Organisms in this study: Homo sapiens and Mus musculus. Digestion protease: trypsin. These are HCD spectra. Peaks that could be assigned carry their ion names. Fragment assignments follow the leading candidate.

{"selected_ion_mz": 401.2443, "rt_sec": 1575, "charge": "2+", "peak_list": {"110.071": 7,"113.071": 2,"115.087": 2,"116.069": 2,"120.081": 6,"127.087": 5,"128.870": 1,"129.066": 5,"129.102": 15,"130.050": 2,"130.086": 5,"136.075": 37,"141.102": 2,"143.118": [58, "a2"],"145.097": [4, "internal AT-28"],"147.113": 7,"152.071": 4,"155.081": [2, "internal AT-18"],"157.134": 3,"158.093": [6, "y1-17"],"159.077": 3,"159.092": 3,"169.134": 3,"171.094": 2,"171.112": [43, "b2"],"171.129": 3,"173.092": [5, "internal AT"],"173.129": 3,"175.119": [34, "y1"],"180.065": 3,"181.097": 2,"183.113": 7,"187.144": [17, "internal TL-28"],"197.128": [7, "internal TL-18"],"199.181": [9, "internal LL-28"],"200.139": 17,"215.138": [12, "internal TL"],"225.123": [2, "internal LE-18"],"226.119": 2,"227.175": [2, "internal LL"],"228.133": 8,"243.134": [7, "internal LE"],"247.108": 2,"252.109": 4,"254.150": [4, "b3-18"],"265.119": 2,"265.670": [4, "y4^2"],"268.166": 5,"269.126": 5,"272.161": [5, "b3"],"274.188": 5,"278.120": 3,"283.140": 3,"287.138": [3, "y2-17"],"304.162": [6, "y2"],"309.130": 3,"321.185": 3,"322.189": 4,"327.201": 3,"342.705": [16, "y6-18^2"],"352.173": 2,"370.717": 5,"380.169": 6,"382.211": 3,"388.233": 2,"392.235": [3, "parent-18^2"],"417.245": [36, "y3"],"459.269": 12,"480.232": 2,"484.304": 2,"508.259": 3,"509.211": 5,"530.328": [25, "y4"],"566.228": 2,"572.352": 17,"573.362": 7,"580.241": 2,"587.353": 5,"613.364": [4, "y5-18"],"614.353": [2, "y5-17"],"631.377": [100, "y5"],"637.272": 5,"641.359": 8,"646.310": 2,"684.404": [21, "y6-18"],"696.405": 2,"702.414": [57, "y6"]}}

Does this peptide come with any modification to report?
The answer is no.

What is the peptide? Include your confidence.
VATLLER [very high]

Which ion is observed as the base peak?
The ion at m/z 631.377 is y5, corresponding to the last 5 residues (TLLER), charge 1+.